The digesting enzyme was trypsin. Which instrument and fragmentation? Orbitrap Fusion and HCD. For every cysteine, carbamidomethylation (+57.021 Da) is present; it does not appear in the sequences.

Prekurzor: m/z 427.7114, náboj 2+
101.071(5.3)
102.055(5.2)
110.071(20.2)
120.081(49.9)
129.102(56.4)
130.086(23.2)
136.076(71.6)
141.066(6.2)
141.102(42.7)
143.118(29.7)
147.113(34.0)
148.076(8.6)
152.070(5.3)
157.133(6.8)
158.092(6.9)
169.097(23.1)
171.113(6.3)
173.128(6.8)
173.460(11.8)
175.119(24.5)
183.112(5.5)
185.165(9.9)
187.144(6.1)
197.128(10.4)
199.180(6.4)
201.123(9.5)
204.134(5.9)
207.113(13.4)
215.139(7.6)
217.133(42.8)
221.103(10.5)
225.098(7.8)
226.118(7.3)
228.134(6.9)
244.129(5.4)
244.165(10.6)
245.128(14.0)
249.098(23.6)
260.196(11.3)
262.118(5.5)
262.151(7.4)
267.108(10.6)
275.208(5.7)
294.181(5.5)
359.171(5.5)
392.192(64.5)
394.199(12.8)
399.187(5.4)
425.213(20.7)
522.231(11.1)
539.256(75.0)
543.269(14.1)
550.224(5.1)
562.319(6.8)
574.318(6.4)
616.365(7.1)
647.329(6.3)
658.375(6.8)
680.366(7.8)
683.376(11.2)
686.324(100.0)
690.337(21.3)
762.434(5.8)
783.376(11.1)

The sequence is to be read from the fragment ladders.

The precursor sits at m/z 427.7114 with charge 2+, so the neutral mass is 853.408 Da.

y series, C-terminal residue first, counted from water plus a proton (19.018):
y1 175.119: +156.101 = R
y2 262.151: +87.032 = S
y3 425.213: +163.062 = Y
y4 539.256: +114.043 = N
y5 686.324: +147.068 = F
y6 783.376: +97.052 = P
Remaining mass between the last y ion and MH+: 71.04 = A

The spectrum matches APFNYSR, whose calculated mass is 853.408 Da.

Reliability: 99%
Identified fragments:
- F immonium, 120.081
- Y immonium, 136.076
- a2, 141.102
- y1-17, 158.092
- b2, 169.097
- y1, 175.119
- PF-28 internal, 217.133
- PF internal, 245.128
- FN internal, 262.118
- y2, 262.151
- PFN internal, 359.171
- y6^2, 392.192
- y3, 425.213
- y4-17, 522.231
- y4, 539.256
- y5, 686.324
- y6, 783.376